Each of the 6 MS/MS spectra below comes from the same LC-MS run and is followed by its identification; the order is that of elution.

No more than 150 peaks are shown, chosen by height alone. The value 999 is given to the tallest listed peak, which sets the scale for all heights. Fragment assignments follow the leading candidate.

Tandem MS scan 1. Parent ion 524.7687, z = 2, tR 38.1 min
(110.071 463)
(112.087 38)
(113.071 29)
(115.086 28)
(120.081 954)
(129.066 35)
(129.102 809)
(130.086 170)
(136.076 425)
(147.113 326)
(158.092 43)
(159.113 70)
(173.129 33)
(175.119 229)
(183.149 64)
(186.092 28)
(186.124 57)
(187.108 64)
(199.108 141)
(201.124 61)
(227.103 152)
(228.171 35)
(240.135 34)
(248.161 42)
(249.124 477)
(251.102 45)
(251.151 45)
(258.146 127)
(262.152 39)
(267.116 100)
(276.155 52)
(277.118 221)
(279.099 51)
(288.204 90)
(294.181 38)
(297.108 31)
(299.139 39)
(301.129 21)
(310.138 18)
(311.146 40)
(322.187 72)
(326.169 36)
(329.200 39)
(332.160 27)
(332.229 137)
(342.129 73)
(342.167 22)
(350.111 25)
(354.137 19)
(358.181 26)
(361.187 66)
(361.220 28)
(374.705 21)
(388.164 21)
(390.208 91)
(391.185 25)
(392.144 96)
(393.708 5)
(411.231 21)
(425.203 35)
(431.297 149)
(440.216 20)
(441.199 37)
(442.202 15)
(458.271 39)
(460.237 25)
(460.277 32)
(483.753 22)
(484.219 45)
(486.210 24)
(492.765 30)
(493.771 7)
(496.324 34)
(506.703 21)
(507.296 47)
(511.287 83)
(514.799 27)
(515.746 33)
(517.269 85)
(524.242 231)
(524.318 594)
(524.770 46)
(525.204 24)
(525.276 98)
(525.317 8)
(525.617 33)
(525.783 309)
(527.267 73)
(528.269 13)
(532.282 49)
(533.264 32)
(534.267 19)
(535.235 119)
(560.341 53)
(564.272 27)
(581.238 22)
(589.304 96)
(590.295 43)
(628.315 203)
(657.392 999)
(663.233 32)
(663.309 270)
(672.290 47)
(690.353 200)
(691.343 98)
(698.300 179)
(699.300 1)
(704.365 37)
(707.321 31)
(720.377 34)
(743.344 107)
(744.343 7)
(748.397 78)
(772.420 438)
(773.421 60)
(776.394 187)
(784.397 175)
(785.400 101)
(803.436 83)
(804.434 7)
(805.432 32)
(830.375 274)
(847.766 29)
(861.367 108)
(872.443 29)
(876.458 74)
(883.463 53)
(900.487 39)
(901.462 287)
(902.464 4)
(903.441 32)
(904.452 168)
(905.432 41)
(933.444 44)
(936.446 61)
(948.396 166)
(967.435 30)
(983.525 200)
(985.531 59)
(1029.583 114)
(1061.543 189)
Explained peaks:
- 120.081: imm. F
- 129.102: y1-H2O
- 130.086: y1-NH3
- 147.113: y1
- 249.124: a2
- 277.118: b2
- 326.169: internal PEV
- 329.200: y6²⁺
- 332.229: y3
- 342.129: internal EDP
- 392.144: b3
- 431.297: y4
- 441.199: internal DPEV
- 442.202: internal DPEV iso1
- 511.287: internal PEVGK
- 524.770: p²⁺
- 560.341: y5
- 657.392: y6
- 772.420: y7
- 773.421: y7 iso1
- 901.462: y8
- 902.464: y8 iso1
Top candidate: FEDPEVGKK
Confidence: 0.99
Lower-ranked matches: none
Elemental formula: C47H73N11O16

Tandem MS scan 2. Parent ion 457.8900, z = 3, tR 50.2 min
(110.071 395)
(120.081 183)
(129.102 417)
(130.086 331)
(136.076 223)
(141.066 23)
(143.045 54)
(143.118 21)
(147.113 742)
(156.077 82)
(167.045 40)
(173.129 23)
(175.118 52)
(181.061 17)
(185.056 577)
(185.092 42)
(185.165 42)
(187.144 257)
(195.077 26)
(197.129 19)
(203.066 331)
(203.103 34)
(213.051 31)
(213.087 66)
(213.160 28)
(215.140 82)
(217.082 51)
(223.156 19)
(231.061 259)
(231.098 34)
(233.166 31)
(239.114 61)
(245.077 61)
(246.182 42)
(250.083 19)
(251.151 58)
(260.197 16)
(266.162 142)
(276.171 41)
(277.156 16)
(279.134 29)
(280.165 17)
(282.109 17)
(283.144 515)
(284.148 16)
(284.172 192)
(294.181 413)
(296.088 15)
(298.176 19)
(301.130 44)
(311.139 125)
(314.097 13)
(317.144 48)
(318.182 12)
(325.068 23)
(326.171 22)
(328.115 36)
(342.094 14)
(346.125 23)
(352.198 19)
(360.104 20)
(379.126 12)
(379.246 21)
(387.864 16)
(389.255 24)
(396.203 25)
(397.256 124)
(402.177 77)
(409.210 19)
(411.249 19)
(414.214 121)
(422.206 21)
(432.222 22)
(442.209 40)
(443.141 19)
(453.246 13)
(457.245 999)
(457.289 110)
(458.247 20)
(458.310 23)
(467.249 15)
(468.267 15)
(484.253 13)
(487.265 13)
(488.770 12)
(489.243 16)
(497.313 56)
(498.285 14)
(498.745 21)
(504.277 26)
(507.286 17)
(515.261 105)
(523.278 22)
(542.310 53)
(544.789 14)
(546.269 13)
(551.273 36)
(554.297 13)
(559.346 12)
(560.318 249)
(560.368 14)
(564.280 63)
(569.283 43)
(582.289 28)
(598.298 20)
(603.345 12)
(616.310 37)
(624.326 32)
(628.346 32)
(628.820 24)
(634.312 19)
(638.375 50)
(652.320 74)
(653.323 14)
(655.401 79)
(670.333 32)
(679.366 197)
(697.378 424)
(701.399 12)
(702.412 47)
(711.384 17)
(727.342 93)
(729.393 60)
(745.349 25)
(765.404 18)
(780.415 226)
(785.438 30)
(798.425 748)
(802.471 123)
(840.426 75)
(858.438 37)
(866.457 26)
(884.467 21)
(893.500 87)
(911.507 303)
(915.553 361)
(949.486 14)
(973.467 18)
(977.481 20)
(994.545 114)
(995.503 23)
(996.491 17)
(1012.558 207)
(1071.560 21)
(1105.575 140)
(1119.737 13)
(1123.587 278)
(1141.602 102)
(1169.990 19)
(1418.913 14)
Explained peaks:
- 110.071: imm. H
- 129.102: y1-H2O
- 130.086: y1-NH3
- 136.076: imm. Y
- 147.113: y1
- 187.144: internal TL-CO
- 197.129: internal TL-H2O
- 203.066: a2
- 203.103: internal ET-CO
- 213.051: b2-H2O
- 213.087: internal ET-H2O
- 215.140: internal TL
- 217.082: internal DE-CO
- 223.156: internal LH-CO
- 231.061: b2
- 231.098: internal ET
- 239.114: internal TH
- 245.077: internal DE
- 251.151: internal LH
- 266.162: y2-H2O
- 277.156: internal YL
- 284.172: y2
- 301.130: internal HY
- 328.115: internal DET-H2O
- 342.094: b3-H2O
- 346.125: internal DET
- 352.198: internal LTH
- 360.104: b3
- 379.246: y3-H2O
- 397.256: y3
- 402.177: internal THY
- 414.214: internal HYL
- 443.141: b4-H2O
- 453.246: internal TLTH
- 515.261: internal LTHY
- 542.310: y4-H2O
- 551.273: internal HYLH
- 560.318: y4
- 628.820: y10²⁺
- 697.378: y5
- 780.415: y6-H2O
- 798.425: y6
- 893.500: y7-H2O
- 911.507: y7
- 994.545: y8-H2O
- 1012.558: y8
- 1123.587: y9-H2O
- 1141.602: y9
Top candidate: DDETLTHYLHK
Confidence: 0.99
Lower-ranked matches: none
Elemental formula: C60H90N16O21

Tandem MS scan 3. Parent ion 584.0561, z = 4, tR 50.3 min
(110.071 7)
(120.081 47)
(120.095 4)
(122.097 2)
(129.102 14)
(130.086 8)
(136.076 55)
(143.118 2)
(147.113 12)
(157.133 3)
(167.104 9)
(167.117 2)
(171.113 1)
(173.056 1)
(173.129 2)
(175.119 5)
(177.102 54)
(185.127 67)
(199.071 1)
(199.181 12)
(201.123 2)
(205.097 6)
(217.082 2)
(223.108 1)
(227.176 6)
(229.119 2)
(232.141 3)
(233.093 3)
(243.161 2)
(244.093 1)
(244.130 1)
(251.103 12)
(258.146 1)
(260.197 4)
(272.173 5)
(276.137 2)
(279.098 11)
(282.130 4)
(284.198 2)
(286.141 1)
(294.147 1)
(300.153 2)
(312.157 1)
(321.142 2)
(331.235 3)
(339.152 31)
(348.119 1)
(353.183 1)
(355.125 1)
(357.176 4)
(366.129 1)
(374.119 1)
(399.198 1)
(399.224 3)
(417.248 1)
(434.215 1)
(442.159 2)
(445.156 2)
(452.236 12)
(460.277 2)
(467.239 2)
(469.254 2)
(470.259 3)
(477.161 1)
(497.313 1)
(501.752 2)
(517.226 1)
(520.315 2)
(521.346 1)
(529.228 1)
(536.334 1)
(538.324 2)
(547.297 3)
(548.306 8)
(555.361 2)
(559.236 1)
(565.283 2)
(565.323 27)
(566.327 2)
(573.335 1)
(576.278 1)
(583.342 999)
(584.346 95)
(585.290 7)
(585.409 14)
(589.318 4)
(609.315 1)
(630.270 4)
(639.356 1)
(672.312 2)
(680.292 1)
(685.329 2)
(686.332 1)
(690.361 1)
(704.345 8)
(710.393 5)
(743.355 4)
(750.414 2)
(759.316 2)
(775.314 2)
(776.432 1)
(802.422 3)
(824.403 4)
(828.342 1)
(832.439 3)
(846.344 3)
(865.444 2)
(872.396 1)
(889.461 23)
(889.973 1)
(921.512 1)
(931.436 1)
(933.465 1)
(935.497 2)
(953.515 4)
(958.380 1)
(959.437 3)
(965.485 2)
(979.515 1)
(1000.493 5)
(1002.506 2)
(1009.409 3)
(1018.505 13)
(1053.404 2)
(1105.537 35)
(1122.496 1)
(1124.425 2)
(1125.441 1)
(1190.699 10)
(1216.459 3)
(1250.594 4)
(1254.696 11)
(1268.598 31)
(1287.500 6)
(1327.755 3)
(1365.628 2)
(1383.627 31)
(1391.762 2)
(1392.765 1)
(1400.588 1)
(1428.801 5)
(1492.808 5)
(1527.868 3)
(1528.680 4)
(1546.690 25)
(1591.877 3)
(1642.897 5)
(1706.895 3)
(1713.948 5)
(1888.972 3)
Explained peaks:
- 110.071: imm. H
- 157.133: a2
- 167.117: b2-H2O
- 175.119: y1
- 185.127: b2
- 889.461: y15²⁺
- 953.515: y16²⁺
- 1002.506: y17-NH3²⁺
- 1190.699: y10-CH4SO
- 1254.696: y10
- 1327.755: y11-CH4SO
- 1391.762: y11
- 1392.765: y11 iso1
- 1428.801: y12-CH4SO
- 1492.808: y12
- 1527.868: y13-CH4SO
- 1591.877: y13
- 1642.897: y14-CH4SO
- 1706.895: y14
- 1713.948: y15-CH4SO
- 1888.972: y16-NH3
Top candidate: LAQDQADVTHPLLM[Oxidation]ERPVQR
Confidence: 0.90
Lower-ranked matches: none
Elemental formula: C99H165N31O32S
Likely interfering peptide: GFYDYSEGKDEEAIK/3 at m/z 584.27, with y1 147.113, b2 205.097, y2 260.197, y3 331.235, y4 460.277, y5 589.318, y6 704.345, y7 832.439, y9 1018.505, y10 1105.537, y11 1268.598, y12 1383.627, y13 1546.690

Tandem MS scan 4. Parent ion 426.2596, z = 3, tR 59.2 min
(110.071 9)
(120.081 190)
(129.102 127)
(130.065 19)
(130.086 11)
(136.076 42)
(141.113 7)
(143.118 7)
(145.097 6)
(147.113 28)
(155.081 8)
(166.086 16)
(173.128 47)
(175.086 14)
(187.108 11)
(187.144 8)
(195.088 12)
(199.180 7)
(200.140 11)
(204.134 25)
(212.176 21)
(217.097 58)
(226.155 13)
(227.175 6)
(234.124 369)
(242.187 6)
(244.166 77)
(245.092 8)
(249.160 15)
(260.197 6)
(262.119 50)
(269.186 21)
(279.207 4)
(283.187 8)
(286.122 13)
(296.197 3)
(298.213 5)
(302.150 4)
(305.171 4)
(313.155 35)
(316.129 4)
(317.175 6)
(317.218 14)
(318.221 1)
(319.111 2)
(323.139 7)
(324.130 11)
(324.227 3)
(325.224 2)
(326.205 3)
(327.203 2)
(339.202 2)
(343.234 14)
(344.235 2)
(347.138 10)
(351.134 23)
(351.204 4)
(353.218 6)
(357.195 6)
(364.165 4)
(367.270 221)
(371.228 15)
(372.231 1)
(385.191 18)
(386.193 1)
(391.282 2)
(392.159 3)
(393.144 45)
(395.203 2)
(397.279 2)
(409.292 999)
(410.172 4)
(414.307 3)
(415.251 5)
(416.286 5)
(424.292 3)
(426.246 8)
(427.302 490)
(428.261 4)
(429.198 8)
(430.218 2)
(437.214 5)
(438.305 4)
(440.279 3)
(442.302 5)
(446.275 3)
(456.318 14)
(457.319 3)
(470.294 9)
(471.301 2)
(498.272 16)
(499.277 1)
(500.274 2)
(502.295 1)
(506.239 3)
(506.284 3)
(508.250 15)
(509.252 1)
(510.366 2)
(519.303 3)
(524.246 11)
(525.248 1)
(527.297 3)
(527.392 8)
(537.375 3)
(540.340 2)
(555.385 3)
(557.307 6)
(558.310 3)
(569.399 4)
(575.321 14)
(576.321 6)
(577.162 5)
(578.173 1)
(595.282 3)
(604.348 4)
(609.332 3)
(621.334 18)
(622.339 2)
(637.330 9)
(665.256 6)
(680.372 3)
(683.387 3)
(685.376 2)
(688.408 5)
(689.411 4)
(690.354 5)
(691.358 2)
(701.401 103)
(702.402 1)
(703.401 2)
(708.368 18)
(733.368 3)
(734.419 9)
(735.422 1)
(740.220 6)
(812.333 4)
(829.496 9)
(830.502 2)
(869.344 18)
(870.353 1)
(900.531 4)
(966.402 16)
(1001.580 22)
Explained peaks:
- 110.071: imm. H
- 129.102: y1-H2O
- 130.086: y1-NH3
- 147.113: y1
- 173.128: a2
- 226.155: y2-H2O
- 244.166: y2
- 325.224: y3-H2O
- 326.205: y3-NH3
- 343.234: y3
- 344.235: y3 iso1
- 395.203: b4
- 438.305: y4-H2O
- 456.318: y4
- 457.319: y4 iso1
- 506.239: b5-H2O
- 524.246: b5
- 525.248: b5 iso1
- 569.399: y5
- 609.332: a6
- 637.330: b6
- 680.372: a7
- 690.354: b7-H2O
- 691.358: b7-H2O iso1
- 708.368: b7
Top candidate: SIGHELAIIVPK
Confidence: 0.90
Lower-ranked matches: none
Elemental formula: C59H101N15O16
Likely interfering peptide: IKLTVFTAKPGMVIGK/4 at m/z 426.51, with y2 204.134, b2 242.187, y3 317.218, y4 416.286, b5 555.385, y6 604.348, y7 701.401, y8 829.496, y9 900.531, y10 1001.580

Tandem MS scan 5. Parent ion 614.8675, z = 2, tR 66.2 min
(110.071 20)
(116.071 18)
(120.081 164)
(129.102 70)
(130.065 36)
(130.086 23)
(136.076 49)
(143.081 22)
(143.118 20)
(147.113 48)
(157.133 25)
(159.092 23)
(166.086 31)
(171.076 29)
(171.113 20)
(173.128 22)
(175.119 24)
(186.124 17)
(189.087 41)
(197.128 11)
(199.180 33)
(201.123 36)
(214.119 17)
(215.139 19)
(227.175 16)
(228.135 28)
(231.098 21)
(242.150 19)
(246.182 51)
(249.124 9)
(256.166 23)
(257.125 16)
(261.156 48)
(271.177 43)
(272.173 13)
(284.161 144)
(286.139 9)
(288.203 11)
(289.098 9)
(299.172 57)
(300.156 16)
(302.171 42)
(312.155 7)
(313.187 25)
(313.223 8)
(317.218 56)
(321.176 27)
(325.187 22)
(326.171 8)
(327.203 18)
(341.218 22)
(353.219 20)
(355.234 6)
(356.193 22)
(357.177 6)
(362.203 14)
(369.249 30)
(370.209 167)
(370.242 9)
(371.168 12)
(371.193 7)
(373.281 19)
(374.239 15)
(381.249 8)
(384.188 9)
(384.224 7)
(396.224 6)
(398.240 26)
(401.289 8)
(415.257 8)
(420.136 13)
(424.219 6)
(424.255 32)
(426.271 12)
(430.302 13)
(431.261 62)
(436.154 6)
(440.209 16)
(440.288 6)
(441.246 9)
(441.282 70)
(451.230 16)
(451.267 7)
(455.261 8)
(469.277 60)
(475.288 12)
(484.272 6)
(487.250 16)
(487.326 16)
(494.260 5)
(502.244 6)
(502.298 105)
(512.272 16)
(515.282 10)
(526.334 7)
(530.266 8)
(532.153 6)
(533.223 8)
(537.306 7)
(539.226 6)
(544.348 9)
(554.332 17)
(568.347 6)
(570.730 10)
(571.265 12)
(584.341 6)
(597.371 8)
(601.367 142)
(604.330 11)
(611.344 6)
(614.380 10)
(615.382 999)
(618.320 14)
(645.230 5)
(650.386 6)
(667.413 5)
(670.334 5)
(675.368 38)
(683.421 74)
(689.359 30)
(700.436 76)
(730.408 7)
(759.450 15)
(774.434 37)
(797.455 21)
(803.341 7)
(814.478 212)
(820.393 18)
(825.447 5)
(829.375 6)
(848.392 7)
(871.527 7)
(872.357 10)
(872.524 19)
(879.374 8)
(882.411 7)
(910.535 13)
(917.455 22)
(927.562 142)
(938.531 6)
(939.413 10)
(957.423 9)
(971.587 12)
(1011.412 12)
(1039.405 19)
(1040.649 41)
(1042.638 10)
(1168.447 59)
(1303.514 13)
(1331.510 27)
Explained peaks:
- 129.102: y1-H2O
- 130.086: y1-NH3
- 147.113: y1
- 171.076: b2-H2O
- 189.087: b2
- 228.135: internal VAG
- 242.150: internal AGL
- 261.156: y2
- 284.161: b3-H2O
- 302.171: b3
- 313.187: internal NVV
- 327.203: internal LNV
- 341.218: internal LLN
- 356.193: internal AGLN
- 374.239: y3
- 384.224: internal NVVA
- 415.257: b4
- 426.271: internal LNVV
- 431.261: y4
- 440.288: internal LLNV
- 502.298: y5
- 512.272: b5-NH3
- 584.341: y6-NH3
- 601.367: y6
- 611.344: b6-NH3
- 700.436: y7
- 797.455: y8-NH3
- 814.478: y8
- 910.535: y9-NH3
- 927.562: y9
- 1040.649: y10
Top candidate: STLLNVVAGLNK
Confidence: 0.99
Lower-ranked matches: none
Elemental formula: C54H97N15O17
Likely interfering peptide: ALAVLEQAGLIK/2 at m/z 613.38, with b3 256.166, b4 355.234, y3 373.281, y4 430.302, y8 871.527

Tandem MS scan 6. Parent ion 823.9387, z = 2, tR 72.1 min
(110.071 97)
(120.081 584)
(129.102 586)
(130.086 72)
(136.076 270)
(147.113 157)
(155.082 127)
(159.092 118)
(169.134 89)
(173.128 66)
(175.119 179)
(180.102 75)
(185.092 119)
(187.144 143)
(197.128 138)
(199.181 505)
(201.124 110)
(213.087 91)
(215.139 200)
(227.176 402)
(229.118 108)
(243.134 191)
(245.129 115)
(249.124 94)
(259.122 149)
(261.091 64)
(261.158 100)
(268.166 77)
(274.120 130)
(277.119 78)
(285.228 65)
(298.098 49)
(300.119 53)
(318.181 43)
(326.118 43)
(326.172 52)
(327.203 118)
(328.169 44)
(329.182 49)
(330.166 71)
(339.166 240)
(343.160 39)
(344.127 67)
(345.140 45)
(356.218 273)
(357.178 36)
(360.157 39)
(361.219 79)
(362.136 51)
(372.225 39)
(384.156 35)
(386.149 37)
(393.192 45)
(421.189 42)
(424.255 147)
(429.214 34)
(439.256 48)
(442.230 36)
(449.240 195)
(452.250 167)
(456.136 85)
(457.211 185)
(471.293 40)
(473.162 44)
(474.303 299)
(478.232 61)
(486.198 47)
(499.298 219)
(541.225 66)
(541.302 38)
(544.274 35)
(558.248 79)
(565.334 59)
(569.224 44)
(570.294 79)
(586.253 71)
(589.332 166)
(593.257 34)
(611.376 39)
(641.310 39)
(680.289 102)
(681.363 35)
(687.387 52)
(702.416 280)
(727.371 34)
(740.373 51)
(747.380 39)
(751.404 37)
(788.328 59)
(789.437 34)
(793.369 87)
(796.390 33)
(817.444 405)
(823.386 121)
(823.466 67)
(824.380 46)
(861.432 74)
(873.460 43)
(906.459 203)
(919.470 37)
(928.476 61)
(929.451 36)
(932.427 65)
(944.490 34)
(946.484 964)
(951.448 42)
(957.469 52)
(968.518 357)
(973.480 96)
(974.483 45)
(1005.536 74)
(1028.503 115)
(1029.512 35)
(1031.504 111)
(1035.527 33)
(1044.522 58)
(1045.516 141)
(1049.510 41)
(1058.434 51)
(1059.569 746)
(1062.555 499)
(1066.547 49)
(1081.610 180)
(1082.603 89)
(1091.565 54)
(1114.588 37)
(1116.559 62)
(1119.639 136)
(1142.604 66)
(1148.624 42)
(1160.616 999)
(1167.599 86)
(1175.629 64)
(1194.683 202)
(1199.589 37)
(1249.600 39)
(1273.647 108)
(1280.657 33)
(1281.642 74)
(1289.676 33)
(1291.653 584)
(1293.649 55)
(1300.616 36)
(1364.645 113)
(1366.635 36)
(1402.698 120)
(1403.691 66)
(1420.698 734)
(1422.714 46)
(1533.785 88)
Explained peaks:
- 173.128: internal LS-CO
- 175.119: y1
- 187.144: internal TI-CO
- 197.128: internal TI-H2O
- 199.181: a2
- 201.124: internal LS
- 215.139: internal TI
- 227.176: b2
- 229.118: internal DL
- 243.134: internal LE
- 261.091: internal EM
- 344.127: internal EMT-H2O
- 356.218: b3
- 361.219: y3
- 362.136: internal EMT
- 474.303: y4
- 570.294: b5-H2O
- 589.332: y5
- 702.416: y6
- 817.444: y7
- 928.476: y8-H2O
- 929.451: y8-NH3
- 946.484: y8
- 1059.569: y9
- 1142.604: y10-H2O
- 1160.616: y10
- 1273.647: y11-H2O
- 1291.653: y11
- 1402.698: y12-H2O
- 1403.691: y12-H2O iso1
- 1420.698: y12
- 1533.785: y13
Top candidate: ILEMTIEDLDLSVR
Confidence: 0.99
Lower-ranked matches: none
Elemental formula: C71H123N17O25S

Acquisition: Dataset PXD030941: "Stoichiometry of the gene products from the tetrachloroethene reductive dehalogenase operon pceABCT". The protease here was trypsin. Instrument for these spectra: Orbitrap Exploris 480.